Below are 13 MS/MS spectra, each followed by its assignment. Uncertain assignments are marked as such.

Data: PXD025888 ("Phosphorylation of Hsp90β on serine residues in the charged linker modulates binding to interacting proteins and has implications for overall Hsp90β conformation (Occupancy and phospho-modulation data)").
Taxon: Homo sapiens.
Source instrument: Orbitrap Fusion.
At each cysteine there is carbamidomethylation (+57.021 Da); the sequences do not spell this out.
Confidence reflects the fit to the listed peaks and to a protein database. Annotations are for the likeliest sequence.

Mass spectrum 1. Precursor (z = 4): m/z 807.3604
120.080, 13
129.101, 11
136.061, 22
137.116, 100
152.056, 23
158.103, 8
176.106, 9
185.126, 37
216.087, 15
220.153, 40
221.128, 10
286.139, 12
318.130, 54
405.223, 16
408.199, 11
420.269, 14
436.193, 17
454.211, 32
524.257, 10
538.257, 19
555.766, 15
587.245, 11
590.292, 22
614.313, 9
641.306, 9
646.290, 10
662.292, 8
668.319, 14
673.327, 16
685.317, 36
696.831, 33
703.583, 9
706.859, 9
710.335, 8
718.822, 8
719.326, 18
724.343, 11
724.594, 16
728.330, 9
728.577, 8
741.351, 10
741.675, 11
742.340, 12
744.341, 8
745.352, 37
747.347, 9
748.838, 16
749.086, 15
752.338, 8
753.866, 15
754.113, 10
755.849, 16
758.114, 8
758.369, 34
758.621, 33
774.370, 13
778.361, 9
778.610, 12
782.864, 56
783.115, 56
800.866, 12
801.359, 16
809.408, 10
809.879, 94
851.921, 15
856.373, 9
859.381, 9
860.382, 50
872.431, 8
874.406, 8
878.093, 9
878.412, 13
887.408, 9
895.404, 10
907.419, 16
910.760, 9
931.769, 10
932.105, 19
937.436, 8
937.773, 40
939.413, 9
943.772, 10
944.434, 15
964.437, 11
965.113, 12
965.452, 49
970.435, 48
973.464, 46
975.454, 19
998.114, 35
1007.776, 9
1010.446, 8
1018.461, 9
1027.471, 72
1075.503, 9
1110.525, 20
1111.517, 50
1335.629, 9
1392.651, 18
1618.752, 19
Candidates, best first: no peptide assigned

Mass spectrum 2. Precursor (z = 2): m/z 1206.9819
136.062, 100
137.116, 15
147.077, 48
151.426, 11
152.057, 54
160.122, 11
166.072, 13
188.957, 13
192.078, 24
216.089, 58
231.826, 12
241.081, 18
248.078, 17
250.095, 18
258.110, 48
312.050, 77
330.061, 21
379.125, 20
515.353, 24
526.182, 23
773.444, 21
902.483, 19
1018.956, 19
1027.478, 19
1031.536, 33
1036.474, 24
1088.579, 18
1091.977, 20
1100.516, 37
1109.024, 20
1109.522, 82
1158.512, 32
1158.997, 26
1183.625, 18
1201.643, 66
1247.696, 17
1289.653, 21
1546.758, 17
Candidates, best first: no reliable match

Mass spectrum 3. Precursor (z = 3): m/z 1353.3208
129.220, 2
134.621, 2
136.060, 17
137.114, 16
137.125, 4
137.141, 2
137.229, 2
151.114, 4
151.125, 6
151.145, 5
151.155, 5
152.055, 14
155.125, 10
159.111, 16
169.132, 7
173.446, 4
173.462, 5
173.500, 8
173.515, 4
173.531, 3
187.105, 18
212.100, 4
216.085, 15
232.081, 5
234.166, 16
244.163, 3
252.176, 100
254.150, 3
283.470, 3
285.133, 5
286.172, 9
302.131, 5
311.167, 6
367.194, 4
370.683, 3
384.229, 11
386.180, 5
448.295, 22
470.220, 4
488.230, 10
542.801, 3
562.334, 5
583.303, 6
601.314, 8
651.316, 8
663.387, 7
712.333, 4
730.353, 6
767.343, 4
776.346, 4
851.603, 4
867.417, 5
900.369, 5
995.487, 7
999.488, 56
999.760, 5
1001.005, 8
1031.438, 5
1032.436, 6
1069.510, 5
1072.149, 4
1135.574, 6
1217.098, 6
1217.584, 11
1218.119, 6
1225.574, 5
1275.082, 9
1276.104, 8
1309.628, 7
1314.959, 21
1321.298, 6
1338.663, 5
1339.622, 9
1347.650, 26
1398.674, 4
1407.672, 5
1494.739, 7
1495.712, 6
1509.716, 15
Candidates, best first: unassigned

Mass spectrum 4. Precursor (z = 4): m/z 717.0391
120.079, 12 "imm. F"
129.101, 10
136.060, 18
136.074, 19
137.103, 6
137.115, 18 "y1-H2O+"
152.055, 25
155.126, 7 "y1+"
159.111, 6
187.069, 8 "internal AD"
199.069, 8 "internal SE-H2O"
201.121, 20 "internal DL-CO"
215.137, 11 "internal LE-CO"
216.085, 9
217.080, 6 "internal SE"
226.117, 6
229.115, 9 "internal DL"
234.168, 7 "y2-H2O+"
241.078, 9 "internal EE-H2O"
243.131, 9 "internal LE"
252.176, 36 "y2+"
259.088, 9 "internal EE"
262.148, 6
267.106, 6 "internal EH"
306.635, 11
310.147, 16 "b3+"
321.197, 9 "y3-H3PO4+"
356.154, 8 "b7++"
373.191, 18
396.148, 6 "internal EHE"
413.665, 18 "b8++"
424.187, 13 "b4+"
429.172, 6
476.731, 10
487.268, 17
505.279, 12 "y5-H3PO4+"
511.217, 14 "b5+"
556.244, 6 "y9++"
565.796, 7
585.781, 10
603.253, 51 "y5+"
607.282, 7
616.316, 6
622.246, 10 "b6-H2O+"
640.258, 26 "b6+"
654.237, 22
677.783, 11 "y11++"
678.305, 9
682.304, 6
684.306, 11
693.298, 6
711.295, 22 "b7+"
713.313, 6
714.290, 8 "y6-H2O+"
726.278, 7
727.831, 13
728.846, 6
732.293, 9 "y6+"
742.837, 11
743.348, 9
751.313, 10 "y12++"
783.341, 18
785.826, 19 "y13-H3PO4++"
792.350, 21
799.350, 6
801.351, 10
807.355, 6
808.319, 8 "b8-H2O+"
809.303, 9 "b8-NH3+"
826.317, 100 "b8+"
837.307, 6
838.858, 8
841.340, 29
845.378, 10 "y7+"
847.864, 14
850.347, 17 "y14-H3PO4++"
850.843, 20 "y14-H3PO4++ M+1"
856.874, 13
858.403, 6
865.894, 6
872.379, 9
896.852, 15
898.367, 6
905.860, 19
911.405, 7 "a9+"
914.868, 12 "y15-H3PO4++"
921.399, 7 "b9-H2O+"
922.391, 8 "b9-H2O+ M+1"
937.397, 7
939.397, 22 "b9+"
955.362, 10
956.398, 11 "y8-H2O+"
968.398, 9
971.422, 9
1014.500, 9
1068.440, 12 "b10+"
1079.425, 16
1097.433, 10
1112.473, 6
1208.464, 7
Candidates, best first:
1) TAHNSEADLEES[Phospho]FNEHELEPSS[Phospho]PK[Label:13C(6)15N(2)] [high, 95%]
2) TAHNSEADLEES[Phospho]FNEHELEPS[Phospho]SPK[Label:13C(6)15N(2)] [very low, 5%]
Too few site-determining ions to place the modification firmly.

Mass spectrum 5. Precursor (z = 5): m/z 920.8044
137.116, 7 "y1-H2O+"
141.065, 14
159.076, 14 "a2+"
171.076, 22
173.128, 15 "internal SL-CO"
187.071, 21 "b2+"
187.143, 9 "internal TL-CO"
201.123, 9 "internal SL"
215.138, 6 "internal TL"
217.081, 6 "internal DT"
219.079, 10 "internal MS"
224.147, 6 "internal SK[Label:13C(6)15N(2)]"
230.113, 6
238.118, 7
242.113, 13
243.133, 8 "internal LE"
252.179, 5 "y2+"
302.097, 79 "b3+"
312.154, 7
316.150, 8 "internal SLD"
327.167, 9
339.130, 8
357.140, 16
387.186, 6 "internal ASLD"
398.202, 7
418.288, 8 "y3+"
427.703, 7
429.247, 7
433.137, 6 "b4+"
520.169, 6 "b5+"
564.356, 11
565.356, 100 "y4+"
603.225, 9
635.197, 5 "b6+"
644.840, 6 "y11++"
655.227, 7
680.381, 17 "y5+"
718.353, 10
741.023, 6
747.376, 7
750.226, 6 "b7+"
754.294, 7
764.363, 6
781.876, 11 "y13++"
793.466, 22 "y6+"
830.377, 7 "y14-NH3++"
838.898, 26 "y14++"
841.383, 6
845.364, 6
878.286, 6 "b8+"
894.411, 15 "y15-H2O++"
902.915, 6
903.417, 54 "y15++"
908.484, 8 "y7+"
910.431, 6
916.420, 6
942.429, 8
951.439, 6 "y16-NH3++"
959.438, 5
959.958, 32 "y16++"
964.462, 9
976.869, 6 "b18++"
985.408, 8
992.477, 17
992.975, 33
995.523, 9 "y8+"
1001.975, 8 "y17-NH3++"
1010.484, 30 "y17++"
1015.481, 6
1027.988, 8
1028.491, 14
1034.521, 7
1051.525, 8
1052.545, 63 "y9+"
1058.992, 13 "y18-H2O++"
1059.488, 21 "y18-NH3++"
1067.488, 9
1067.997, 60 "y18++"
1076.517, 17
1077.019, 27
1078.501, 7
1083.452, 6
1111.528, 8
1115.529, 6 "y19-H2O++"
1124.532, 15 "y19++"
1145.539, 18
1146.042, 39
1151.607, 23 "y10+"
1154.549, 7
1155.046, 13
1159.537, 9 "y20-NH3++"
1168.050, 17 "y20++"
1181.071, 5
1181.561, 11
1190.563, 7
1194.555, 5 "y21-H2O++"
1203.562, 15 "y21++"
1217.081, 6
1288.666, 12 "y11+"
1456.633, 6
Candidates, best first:
1) ADDMSDDQGTSVQSK[Label:13C(6)15N(2)]S[Phospho]PDLEASLDTLENNCHVGSDIDFR[Label:13C(6)15N(4)]PK[Label:13C(6)15N(2)] [low, 55%]
2) ADDMSDDQGTS[Phospho]VQSK[Label:13C(6)15N(2)]SPDLEASLDTLENNCHVGSDIDFR[Label:13C(6)15N(4)]PK[Label:13C(6)15N(2)] [very low, 20%]
3) ADDMSDDQGTSVQS[Phospho]K[Label:13C(6)15N(2)]SPDLEASLDTLENNCHVGSDIDFR[Label:13C(6)15N(4)]PK[Label:13C(6)15N(2)] [very low, 15%]
4) ADDMSDDQGT[Phospho]SVQSK[Label:13C(6)15N(2)]SPDLEASLDTLENNCHVGSDIDFR[Label:13C(6)15N(4)]PK[Label:13C(6)15N(2)] [very low, 5%]
Too few site-determining ions to place the modification firmly.

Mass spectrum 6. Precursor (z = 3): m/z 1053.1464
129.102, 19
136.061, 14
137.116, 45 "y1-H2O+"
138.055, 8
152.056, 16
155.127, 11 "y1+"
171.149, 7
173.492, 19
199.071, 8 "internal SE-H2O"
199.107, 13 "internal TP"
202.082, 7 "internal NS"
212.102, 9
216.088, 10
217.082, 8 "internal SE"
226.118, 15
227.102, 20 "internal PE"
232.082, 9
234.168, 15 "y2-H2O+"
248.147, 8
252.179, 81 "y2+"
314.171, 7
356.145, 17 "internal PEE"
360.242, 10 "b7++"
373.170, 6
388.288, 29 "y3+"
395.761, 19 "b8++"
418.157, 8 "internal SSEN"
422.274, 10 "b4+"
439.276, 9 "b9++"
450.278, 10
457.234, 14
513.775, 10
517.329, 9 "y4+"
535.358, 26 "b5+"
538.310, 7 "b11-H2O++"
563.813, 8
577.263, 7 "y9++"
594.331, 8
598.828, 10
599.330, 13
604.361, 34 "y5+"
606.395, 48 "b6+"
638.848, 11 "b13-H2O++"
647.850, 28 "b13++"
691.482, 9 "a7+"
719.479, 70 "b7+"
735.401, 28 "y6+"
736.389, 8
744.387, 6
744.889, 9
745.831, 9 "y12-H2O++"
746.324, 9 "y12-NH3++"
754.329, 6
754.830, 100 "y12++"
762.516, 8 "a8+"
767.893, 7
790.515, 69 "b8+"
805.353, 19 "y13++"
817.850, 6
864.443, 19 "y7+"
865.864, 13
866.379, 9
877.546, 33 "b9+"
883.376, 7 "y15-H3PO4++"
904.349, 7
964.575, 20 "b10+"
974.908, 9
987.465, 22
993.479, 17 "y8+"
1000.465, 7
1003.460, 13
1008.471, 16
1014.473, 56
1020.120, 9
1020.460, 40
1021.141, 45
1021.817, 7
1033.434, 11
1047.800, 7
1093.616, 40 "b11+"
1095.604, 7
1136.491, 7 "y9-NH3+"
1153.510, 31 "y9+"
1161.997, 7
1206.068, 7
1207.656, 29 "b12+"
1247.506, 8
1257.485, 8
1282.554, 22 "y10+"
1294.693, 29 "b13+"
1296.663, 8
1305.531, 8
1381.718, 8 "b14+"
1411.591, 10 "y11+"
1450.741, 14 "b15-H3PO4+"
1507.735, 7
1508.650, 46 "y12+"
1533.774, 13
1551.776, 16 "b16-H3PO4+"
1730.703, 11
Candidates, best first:
1) R[Label:13C(6)15N(4)]LAALALASSENSSS[Phospho]TPEECEEMSEK[Label:13C(6)15N(2)]PK[Label:13C(6)15N(2)] [low, 55%]
2) R[Label:13C(6)15N(4)]LAALALASSENSSST[Phospho]PEECEEMSEK[Label:13C(6)15N(2)]PK[Label:13C(6)15N(2)] [very low, 30%]
3) R[Label:13C(6)15N(4)]LAALALASSENSS[Phospho]STPEECEEMSEK[Label:13C(6)15N(2)]PK[Label:13C(6)15N(2)] [very low, 10%]
Too few site-determining ions to place the modification firmly.

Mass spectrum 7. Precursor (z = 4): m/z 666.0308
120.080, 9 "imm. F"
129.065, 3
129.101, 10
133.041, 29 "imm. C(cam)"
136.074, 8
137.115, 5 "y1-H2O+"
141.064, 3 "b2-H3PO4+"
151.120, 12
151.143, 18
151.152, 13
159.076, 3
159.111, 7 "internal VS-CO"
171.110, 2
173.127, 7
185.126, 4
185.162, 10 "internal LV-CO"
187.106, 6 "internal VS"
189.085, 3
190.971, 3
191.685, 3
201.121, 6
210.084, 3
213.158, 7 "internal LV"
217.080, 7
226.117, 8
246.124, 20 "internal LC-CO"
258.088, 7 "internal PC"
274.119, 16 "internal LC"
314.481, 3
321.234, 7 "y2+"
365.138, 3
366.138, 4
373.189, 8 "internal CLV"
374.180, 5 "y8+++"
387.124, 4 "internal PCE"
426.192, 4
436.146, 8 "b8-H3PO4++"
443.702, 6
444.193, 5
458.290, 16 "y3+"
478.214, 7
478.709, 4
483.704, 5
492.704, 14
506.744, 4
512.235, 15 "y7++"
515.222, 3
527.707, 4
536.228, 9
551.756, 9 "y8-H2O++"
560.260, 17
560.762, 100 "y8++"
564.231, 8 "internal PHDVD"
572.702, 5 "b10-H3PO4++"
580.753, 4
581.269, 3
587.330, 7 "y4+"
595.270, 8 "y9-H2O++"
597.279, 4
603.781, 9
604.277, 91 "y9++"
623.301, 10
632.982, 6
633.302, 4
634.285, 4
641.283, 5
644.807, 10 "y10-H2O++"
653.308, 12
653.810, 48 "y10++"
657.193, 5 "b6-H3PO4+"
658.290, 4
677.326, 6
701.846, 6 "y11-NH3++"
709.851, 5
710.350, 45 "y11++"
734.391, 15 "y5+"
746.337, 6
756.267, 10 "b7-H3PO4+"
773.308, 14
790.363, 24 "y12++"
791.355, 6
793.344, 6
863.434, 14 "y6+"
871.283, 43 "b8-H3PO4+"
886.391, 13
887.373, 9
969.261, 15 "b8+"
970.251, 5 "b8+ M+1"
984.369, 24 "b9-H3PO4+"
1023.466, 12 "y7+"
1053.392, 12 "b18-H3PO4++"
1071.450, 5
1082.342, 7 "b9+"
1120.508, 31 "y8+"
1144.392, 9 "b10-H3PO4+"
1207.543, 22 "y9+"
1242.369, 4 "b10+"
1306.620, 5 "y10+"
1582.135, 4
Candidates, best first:
1) S[Phospho]AS[Phospho]PHDVDLCLVSPCEFEHR[Label:13C(6)15N(4)]K[Label:13C(6)15N(2)] [very high, 99%]

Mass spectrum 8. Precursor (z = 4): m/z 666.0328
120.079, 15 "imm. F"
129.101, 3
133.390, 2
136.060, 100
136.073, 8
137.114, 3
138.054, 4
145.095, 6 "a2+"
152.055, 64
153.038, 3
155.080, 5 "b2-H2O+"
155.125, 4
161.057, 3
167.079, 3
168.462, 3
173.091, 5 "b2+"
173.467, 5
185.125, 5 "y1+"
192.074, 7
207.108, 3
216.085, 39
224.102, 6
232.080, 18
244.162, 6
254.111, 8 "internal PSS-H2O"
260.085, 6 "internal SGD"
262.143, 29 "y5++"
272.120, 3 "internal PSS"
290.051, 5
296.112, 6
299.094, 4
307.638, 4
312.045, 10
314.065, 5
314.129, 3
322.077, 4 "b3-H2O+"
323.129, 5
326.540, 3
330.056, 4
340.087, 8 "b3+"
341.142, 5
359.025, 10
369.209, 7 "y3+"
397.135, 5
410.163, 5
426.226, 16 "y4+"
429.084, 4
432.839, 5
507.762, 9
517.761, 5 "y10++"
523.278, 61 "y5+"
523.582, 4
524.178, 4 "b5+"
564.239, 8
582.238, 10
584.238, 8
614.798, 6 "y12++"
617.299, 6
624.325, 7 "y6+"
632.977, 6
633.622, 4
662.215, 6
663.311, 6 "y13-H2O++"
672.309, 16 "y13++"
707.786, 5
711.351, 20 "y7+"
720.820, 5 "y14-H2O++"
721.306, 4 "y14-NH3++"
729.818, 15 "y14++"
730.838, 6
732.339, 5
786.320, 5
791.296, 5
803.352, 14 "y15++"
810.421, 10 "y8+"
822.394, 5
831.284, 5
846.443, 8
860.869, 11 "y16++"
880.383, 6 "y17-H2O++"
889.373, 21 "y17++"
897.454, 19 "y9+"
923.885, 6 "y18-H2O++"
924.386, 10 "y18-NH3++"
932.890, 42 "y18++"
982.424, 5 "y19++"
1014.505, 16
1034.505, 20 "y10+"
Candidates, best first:
1) ATS[Phospho]PSSSVSGDFDDGHHSVSTPGPSR[Label:13C(6)15N(4)] [high, 85%]
2) ATSPS[Phospho]SSVSGDFDDGHHSVSTPGPSR[Label:13C(6)15N(4)] [very low, 5%]
Too few site-determining ions to place the modification firmly.

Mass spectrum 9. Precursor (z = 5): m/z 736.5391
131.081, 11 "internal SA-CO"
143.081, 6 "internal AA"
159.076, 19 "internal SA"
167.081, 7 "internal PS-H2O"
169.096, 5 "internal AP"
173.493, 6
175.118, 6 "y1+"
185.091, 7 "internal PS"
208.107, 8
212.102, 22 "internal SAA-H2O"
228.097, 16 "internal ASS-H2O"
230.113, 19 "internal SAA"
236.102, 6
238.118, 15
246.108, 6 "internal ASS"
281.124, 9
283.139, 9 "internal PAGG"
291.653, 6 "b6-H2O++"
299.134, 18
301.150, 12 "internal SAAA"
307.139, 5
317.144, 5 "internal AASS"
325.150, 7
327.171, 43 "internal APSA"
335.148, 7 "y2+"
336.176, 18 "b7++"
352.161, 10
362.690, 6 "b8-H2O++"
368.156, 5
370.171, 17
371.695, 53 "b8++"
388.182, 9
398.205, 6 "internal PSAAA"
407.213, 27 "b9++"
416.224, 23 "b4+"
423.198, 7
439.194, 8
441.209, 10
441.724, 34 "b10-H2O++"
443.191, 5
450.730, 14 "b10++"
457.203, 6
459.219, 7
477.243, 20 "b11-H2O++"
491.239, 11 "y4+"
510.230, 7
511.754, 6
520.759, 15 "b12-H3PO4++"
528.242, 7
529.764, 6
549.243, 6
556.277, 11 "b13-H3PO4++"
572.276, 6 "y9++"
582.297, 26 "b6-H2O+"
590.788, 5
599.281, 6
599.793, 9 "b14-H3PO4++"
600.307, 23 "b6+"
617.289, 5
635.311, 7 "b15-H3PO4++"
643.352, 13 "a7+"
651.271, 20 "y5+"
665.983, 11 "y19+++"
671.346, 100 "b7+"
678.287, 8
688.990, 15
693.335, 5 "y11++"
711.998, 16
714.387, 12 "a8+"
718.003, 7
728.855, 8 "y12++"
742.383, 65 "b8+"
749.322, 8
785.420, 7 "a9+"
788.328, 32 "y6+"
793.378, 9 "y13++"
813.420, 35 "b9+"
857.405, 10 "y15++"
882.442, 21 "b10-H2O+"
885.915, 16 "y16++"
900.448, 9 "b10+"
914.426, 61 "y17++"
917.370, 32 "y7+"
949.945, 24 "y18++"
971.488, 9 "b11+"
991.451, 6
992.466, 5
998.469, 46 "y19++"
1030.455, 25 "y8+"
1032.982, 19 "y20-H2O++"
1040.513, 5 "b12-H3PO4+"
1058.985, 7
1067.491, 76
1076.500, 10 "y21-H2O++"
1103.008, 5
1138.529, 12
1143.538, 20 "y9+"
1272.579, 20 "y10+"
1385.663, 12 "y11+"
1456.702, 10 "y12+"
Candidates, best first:
1) RSTAPSAAASAS[Phospho]ASAAASSPAGGGAEALELLEHCGVCR [moderate, 65%]
2) RSTAPSAAASASASAAASS[Phospho]PAGGGAEALELLEHCGVCR [very low, 10%]
3) RSTAPSAAASASAS[Phospho]AAASSPAGGGAEALELLEHCGVCR [very low, 10%]
4) RSTAPSAAAS[Phospho]ASASAAASSPAGGGAEALELLEHCGVCR [very low, 10%]
Too few site-determining ions to place the modification firmly.

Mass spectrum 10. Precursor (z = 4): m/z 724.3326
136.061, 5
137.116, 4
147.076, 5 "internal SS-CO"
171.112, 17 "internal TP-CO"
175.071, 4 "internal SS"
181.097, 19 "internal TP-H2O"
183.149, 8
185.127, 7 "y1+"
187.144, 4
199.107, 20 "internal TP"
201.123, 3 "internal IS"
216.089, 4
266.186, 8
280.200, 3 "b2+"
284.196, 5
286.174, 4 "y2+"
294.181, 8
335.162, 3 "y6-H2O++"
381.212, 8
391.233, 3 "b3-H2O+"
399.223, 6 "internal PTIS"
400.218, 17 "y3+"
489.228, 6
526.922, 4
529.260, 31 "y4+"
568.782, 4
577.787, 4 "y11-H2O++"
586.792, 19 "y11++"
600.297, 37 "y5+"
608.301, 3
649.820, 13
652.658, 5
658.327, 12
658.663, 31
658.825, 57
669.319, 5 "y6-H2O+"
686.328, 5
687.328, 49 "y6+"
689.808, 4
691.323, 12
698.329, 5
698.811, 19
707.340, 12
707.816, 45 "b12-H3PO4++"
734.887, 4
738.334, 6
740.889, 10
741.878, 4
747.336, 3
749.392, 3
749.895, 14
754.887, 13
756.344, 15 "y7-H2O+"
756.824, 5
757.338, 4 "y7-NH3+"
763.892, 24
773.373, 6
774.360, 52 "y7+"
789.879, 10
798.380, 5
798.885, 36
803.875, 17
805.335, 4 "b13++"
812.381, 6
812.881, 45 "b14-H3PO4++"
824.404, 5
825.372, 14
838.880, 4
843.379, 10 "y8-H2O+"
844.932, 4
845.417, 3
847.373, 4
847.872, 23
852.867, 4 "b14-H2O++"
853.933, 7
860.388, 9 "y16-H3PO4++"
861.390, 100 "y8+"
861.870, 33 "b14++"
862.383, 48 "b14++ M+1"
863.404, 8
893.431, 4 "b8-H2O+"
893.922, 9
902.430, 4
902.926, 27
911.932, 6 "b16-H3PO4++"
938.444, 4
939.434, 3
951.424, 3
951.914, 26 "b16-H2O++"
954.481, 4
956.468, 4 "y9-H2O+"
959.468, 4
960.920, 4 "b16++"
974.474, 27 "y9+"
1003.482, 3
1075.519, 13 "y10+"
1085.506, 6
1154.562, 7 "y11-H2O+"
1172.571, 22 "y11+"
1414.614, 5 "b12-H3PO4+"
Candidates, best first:
1) LR[Label:13C(6)15N(4)]EQGTESR[Label:13C(6)15N(4)]S[Phospho]S[Phospho]TPLPTISSSAENTR[Label:13C(6)15N(4)] [very low, 20%]
2) LR[Label:13C(6)15N(4)]EQGTES[Phospho]R[Label:13C(6)15N(4)]S[Phospho]STPLPTISSSAENTR[Label:13C(6)15N(4)] [very low, 20%]
3) LR[Label:13C(6)15N(4)]EQGTES[Phospho]R[Label:13C(6)15N(4)]SS[Phospho]TPLPTISSSAENTR[Label:13C(6)15N(4)] [very low, 15%]
4) LR[Label:13C(6)15N(4)]EQGTESR[Label:13C(6)15N(4)]S[Phospho]ST[Phospho]PLPTISSSAENTR[Label:13C(6)15N(4)] [very low, 15%]
Too few site-determining ions to place the modification firmly.

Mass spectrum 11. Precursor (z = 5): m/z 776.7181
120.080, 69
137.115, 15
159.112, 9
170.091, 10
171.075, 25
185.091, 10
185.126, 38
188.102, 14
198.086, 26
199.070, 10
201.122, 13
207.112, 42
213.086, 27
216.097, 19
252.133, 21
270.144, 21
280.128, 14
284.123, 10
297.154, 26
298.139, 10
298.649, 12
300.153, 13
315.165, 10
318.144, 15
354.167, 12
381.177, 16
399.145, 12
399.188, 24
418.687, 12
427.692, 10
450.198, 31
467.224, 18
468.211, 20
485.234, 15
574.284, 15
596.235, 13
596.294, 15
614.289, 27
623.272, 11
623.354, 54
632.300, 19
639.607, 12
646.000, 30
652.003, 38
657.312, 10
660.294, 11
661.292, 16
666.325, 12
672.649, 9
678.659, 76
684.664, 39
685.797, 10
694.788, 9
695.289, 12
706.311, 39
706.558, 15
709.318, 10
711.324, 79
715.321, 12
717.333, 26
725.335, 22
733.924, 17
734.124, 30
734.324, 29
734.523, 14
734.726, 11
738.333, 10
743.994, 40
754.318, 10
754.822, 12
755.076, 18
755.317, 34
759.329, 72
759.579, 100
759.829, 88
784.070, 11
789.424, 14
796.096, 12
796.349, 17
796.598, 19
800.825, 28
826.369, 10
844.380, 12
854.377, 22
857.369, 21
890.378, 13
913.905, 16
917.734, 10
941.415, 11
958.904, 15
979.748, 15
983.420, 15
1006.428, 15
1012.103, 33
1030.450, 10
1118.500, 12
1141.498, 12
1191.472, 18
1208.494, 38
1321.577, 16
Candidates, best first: no peptide assigned

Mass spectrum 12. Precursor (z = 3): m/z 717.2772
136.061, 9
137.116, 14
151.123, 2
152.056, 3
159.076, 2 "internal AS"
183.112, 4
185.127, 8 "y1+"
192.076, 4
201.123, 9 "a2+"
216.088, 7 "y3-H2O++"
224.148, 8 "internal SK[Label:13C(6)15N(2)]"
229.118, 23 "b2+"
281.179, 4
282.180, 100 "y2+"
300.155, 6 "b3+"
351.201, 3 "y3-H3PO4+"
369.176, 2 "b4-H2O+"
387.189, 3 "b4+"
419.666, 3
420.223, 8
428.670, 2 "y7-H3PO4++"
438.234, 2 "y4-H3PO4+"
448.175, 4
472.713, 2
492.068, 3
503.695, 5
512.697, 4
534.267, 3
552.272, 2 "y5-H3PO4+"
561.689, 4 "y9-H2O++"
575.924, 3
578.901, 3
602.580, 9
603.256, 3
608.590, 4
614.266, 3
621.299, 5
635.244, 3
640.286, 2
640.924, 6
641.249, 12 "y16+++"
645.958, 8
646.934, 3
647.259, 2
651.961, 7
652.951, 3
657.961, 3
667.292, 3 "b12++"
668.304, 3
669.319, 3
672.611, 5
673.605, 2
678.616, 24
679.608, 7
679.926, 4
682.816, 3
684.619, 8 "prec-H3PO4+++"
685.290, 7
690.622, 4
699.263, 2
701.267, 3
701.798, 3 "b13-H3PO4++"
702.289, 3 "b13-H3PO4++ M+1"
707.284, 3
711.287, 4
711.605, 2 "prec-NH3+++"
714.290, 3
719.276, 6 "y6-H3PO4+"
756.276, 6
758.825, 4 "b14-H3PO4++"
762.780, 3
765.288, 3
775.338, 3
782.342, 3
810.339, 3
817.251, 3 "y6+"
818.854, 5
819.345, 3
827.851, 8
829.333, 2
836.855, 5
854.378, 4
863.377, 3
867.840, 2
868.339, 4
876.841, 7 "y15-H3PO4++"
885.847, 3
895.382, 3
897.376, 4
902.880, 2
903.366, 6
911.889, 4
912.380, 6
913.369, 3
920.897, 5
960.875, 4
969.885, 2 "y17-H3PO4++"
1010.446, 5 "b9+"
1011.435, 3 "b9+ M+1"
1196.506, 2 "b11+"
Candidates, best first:
1) IDASK[Label:13C(6)15N(2)]NEEDEGHS[Phospho]NSS[Phospho]PR[Label:13C(6)15N(4)] [very high, 98%]

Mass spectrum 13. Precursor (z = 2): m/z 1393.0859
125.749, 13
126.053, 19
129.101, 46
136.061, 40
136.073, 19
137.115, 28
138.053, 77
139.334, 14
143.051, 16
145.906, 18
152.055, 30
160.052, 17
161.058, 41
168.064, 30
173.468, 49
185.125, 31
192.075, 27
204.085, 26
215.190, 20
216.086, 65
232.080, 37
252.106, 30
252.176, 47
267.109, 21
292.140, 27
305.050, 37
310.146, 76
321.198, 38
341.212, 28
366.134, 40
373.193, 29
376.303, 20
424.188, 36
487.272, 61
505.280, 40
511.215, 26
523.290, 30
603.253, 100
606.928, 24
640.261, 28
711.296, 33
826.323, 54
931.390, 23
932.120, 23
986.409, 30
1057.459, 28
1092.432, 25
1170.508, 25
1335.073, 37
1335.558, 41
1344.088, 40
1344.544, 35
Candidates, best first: unidentified